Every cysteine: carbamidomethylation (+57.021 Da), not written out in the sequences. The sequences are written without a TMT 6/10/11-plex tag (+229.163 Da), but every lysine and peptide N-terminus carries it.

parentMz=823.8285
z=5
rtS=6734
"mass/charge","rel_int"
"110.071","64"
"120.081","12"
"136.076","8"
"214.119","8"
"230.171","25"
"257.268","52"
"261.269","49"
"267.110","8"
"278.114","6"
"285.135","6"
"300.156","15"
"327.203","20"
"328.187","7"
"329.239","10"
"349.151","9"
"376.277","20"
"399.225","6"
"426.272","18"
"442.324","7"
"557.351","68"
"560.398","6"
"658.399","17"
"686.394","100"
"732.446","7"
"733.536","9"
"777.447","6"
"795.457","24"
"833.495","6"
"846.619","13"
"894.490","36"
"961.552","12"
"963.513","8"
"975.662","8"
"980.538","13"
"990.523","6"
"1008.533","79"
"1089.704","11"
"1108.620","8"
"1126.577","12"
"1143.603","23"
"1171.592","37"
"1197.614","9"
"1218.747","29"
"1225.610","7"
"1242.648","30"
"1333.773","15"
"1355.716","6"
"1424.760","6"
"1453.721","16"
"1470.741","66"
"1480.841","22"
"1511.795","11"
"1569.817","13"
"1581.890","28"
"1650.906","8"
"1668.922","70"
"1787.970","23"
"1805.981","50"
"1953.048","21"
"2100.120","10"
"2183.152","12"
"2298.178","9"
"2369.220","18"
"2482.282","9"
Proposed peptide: VLDEHANYALDVLADM[+15.9949]FFHSTFDENELKK
Probability: 0.99
Mass error: +2.3 ppm; Share of listed intensity explained: 78%; Bonds covered: 23 of 28; Protein match: Uncharacterized zinc protease YmxG (ymxG, Q04805); Position in protein: 90-118; Taxon: Bacillus subtilis; Neutral mass: 4114.106 Da; Residues whose order the peaks leave open: H5-A6, A9-L10, L13-M16
What each peak is:
376.277  y_1
733.536  y_2
846.619  y_3
975.662  y_4
1089.704  y_5
1218.747  y_6
1333.773  y_7
1480.841  y_8
1581.890  y_9
1668.922  y_10
1805.981  y_11
1953.048  y_12
2100.120  y_13
329.239  b_1
442.324  b_2
557.351  b_3
686.394  b_4
894.490  b_6
1008.533  b_7
1171.592  b_8
1355.716  b_10
1470.741  b_11
1569.817  b_12
1650.906  y_10-H2O
1787.970  y_11-H2O
2183.152  y_14-CH4SO
2298.178  y_15-CH4SO
2369.220  y_16-CH4SO
990.523  b_7-H2O
1225.610  b_9-NH3
1453.721  b_11-NH3
658.399  a_4
980.538  a_7
1143.603  a_8
267.110  int EH
278.114  int NY
285.135  int FH
300.156  int ALD
328.187  int LDV
349.151  int ANY
399.225  int ALDV
110.071  immonium H
120.081  immonium F
136.076  immonium Y
230.171  whole tag

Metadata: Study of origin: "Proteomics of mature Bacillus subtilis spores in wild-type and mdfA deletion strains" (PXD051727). The sample comes from Bacillus subtilis PY79. Sample conditions: strain: PY79; material: mature spores; extract: high pH reversed-phase peptide fraction; fraction: 5. Digestion enzyme: trypsin. Spectrometer: Orbitrap Fusion.